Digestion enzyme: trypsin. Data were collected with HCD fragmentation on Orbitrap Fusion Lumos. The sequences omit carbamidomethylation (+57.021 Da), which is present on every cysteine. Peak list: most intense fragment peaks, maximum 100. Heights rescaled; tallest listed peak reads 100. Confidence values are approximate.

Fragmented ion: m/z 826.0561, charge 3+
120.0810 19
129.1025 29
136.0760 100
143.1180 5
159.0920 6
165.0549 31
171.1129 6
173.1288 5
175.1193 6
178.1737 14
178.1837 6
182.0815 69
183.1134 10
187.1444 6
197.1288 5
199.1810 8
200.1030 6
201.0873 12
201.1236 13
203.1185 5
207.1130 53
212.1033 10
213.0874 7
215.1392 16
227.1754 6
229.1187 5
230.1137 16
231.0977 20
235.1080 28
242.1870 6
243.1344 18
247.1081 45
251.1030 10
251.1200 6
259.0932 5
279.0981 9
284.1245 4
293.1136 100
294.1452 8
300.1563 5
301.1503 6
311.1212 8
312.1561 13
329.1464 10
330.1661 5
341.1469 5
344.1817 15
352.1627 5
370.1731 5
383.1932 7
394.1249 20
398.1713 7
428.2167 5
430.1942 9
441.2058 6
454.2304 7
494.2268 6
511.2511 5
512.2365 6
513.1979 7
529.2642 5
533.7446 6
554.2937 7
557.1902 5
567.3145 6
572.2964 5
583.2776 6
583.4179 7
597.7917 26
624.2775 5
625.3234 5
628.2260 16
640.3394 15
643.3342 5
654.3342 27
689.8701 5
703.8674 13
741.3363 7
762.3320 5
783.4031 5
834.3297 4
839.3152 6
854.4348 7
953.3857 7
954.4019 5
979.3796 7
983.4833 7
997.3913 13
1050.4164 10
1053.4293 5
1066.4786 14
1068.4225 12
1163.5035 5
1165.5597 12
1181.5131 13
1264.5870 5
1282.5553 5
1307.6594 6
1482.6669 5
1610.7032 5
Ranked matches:
1. AYYDDPNGTALTQAEVTELIEY	confident
Calculated mass: 2475.1329 Da; Error: +5.5 ppm; Matched intensity: 49%; Cleavages seen: 12 of 21; Observed mass: 2475.146 Da; Cleavage: one end was not made by the enzyme; Order not fixed by the main ion series: A1-Y2, P6-N7, G8-T9, Q13-E15, V16-I20
Peak annotations: y1 at 182.0815 | y2 at 311.1212 | b2 at 235.1080 | b3 at 398.1713 | b4 at 513.1979 | b5 at 628.2260 | b7 at 839.3152 | b9 at 997.3913 | b10 at 1068.4225 | b11 at 1181.5131 | b12 at 1282.5553 | b15 at 1610.7032 | y2-18 at 293.1136 | b9-18 at 979.3796 | b10-18 at 1050.4164 | b11-18 at 1163.5035 | a2 at 207.1130 | a3 at 370.1731 | int GTA-18 at 212.1033 | int GTA at 230.1137 | int AEV at 300.1563 | int TQA at 301.1503 | int EVT-18 at 312.1561 | int QAE at 329.1464 | int EVT at 330.1661 | int TEL at 344.1817 | int YDD at 394.1249 | int QAEV at 428.2167 | int TQAE at 430.1942 | int PNGTAL at 554.2937 | int YYDD at 557.1902 | imm Y at 136.0760